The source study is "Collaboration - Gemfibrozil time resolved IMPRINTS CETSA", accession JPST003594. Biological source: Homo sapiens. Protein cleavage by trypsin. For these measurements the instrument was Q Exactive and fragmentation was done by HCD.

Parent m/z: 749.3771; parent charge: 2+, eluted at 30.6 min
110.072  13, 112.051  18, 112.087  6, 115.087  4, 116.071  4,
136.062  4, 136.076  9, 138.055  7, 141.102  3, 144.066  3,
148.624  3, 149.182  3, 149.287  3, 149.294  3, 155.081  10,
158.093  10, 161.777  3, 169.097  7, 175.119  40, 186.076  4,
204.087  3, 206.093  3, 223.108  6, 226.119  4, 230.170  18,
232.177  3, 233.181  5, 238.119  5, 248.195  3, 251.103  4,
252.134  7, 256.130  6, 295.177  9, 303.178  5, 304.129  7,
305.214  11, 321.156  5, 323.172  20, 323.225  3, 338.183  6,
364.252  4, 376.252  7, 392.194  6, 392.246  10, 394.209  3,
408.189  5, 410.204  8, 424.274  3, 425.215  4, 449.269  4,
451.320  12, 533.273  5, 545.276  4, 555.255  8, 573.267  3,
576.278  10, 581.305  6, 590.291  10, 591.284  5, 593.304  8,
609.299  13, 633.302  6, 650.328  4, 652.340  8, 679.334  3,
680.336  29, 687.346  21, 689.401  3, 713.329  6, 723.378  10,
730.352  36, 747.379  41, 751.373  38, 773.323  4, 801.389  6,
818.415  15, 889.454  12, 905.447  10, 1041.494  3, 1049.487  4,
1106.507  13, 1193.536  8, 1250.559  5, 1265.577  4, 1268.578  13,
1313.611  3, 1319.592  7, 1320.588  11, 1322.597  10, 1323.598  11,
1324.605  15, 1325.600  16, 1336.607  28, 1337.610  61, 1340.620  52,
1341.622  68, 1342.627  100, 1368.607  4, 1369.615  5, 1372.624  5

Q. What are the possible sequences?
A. [+304.2071]-SGC[+57.0215]AAPGPASYR, secure

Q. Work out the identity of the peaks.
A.
y1: 175.119
y2: 338.183
y3: 425.215
y5: 593.304
y6: 650.328
y7: 747.379
y8: 818.415
y9: 889.454
y10: 1049.487
y11: 1106.507
b1: 392.246
b2: 449.269
b3: 609.299
b4: 680.336
b5: 751.373
b7: 905.447
y1-NH3: 158.093
y2-NH3: 321.156
y3-NH3: 408.189
y5-NH3: 576.278
y6-NH3: 633.302
y7-NH3: 730.352
y8-NH3: 801.389
b3-H2O: 591.284
a1: 364.252
a3: 581.305
a4: 652.340
a5: 723.378
APG internal: 226.119
PAS-H2O internal: 238.119
PGP internal: 252.134
PAS internal: 256.130
APGP internal: 323.172
PGPAS internal: 410.204
PGPASY internal: 573.267
Imm-R-NH3: 112.087
Imm-Y: 136.076
whole tag: 305.214

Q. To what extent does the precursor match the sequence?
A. Since the calculated m/z is 749.3756, the error works out to +2.0 ppm.

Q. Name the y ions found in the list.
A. y1, y2, y3, y5, y6, y7, y8, y9, y10 and y11.

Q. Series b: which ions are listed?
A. b1, b2, b3, b4, b5 and b7.

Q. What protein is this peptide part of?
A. Transcription cofactor vestigial-like protein 4 (VGLL4, Q14135), residues 185 to 196.